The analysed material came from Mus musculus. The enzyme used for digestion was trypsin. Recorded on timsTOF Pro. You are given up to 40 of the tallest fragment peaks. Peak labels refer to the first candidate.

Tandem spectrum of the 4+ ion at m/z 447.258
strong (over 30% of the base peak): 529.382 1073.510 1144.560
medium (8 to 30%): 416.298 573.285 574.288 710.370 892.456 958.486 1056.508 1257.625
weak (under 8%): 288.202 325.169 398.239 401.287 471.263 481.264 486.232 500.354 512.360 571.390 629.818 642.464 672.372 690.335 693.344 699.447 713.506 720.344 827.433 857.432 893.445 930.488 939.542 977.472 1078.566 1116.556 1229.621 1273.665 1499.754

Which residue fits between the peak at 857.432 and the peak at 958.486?
The residue mass of threonine (T) is 101.048, which matches the gap of 101.054.

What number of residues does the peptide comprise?
The peptide has 15 residues.

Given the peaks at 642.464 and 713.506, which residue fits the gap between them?
The separation is 71.042, consistent with alanine (A) at residue mass 71.037.

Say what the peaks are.
416.298 -> y3+ | 529.382 -> y4+ | 642.464 -> y5+ | 713.506 -> y6+ | 710.370 -> b6+ | 857.432 -> b7+ | 958.486 -> b8+ | 1073.510 -> b9+ | 1144.560 -> b10+ | 1257.625 -> b11+ | 512.360 -> y4-NH3+ | 481.264 -> b4-NH3+ | 693.344 -> b6-NH3+ | 930.488 -> a8+ | 1116.556 -> a10+

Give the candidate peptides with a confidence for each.
RGQRPDFTDAIILRK [very high]

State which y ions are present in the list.
y3, y4, y5 and y6.

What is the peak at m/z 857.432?
The annotation at m/z 857.432 is b7+, which stands for the first 7 residues (RGQRPDF), charge 1+.